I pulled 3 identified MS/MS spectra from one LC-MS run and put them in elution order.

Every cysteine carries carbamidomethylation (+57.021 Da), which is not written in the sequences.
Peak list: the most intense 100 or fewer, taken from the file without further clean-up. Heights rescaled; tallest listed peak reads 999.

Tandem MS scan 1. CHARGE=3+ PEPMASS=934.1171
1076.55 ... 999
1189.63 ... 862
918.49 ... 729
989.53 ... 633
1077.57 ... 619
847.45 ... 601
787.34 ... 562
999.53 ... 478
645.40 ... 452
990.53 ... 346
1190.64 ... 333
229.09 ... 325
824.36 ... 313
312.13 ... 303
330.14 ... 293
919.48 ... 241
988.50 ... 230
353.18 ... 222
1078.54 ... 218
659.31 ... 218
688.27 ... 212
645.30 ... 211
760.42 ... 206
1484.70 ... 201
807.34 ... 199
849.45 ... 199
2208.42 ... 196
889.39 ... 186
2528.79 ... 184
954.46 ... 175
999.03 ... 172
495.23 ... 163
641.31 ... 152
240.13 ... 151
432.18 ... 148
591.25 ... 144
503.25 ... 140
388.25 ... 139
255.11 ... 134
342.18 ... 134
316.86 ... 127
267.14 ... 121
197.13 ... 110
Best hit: NNTFSLM[+15.9949]PASSACNVLSAASDGTVQIK isolated at M+1, probability 90%
Elemental formula: C116H191N33O43S2
Calculated mass: 2798.3215 Da
Backbone bonds with an ion: 11 of 26
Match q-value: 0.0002
Residues the ladder does not order: F4-M7, P8-V15, G22-V24, Q25-K27
Marked peaks:
229.09  b2
312.13  b3-18
330.14  b3
388.25  y3
645.40  y6
659.31  b6-18
760.42  y7
807.34  b7-17
824.36  b7
847.45  y8
918.49  y9
919.48  y9 iso1
988.50  y20(2+)
989.53  y10
990.53  y10 iso1
1076.55  y11
1189.63  y12
1190.64  y12 iso1

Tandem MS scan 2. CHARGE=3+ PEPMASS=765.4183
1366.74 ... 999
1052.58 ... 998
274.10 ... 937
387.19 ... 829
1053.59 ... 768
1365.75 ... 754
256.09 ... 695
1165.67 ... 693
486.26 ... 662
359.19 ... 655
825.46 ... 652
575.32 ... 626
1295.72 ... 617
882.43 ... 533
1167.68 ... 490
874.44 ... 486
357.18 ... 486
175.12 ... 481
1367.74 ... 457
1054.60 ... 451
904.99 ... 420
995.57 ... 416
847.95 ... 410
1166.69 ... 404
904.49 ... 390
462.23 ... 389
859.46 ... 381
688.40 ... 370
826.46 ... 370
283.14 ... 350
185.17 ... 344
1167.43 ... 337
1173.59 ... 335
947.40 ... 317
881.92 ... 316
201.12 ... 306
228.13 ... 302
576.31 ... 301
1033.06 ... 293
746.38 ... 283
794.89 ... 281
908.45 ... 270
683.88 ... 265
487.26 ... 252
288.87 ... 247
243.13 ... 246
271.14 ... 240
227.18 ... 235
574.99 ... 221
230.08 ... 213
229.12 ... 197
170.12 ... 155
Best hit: GTDIVLGDGVAELGGLHILGTER isolated at M+2, probability 99%
Elemental formula: C99H166N28O34
Calculated mass: 2291.2121 Da
Backbone bonds with an ion: 12 of 22
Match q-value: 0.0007
Residues the ladder does not order: G1-D3, L6-V10, A11-E12, G15-L16, G20-E22
Marked peaks:
175.12  y1
201.12  int(DI-28)
227.18  int(IL)
228.13  int(GVA)
229.12  int(DI)
230.08  int(GDG)
243.13  int(EL)
256.09  b3-18
274.10  b3
357.18  int(GVAE)
359.19  a4
387.19  b4
462.23  y4
486.26  b5
487.26  b5 iso1
575.32  y5
688.40  y6
825.46  y7
826.46  y7 iso1
859.46  b18(2+)
995.57  y9
1052.58  y10
1053.59  y10 iso1
1165.67  y11
1365.75  y13
1366.74  y13 iso1
1367.74  y13 iso2

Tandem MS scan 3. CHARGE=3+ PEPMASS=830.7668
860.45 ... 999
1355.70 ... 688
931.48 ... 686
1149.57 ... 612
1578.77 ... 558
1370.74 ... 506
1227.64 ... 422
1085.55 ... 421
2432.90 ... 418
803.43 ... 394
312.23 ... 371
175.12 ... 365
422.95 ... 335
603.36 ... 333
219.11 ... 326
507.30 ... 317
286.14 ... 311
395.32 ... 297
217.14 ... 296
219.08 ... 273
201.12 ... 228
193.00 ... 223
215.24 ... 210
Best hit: MISPQGIAIGTSAIAM[+15.9949]AGAESEVLR isolated at M+1, probability 90%
Elemental formula: C105H181N29O36S2
Calculated mass: 2488.2665 Da
Backbone bonds with an ion: 8 of 24
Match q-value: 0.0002
Residues the ladder does not order: M1-I9, G10-A13, A15-M16, A19-E20, S21-L24
Marked peaks:
175.12  y1
201.12  int(IS)
217.14  a2
219.08  int(AM[+15.9949])
603.36  y5
803.43  y7
860.45  y8
931.48  y9
1149.57  y11
1227.64  b13
1578.77  y16

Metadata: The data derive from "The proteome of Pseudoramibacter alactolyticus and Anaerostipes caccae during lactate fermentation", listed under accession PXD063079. The study's record names Anaerostipes caccae and Pseudoramibacter alactolyticus. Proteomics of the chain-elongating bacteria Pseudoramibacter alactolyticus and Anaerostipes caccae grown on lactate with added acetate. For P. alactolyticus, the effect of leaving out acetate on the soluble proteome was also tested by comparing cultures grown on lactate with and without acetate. Sample details: material: cells; time: mid-exponential phase. Protein digestion was performed with trypsin. Spectra were recorded on Q Exactive using HCD fragmentation.